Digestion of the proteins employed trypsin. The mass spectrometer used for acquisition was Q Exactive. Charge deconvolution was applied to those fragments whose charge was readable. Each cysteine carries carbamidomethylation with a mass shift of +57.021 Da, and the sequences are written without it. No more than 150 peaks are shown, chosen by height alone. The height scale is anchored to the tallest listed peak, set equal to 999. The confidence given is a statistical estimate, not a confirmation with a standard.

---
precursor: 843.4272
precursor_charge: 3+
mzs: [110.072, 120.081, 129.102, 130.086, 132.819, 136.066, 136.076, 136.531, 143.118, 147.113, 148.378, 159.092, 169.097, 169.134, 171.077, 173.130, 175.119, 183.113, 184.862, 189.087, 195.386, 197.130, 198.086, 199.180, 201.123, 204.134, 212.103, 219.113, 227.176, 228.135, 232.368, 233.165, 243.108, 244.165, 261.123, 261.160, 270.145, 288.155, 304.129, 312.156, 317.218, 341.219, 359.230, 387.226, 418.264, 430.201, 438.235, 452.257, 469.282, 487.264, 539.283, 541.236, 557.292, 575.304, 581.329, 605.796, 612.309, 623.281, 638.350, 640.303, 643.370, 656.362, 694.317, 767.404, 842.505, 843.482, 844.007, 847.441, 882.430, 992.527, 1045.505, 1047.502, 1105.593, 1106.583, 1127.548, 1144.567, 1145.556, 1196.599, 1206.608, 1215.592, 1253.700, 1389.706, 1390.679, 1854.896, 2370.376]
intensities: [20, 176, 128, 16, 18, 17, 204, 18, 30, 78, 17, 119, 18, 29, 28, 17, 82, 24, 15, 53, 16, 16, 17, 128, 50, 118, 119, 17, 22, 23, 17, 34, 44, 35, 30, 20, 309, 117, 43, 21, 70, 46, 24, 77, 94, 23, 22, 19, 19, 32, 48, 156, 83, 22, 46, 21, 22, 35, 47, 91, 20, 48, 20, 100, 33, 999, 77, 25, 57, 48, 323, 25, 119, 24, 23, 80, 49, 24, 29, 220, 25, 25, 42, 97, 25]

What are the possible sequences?
STVVTSVPNSGGQVAVYDWYTLGK, 99%

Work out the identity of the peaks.
147.113 y1
204.134 y2
317.218 y3
418.264 y4
581.329 y5
767.404 y6
882.430 y7
1045.505 y8
1144.567 y9
1854.896 y17
189.087 b2
288.155 b3
387.226 b4
575.304 b6
129.102 y1-H2O
130.086 y1-NH3
201.123 y4-NH3^2
1127.548 y9-NH3
171.077 b2-H2O
270.145 b3-H2O
557.292 b6-H2O
656.362 b7-H2O
1196.599 b13-H2O
359.230 a4
169.134 internal VP-CO
197.130 internal VP
212.103 internal PN
228.135 internal QV
243.108 internal GGQ
541.236 internal PNSGGQ
136.076 immonium Y
159.092 immonium W

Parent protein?
LolA-like domain-containing protein (Tb09.v1.0650, Q38DP0), residues 285 to 308.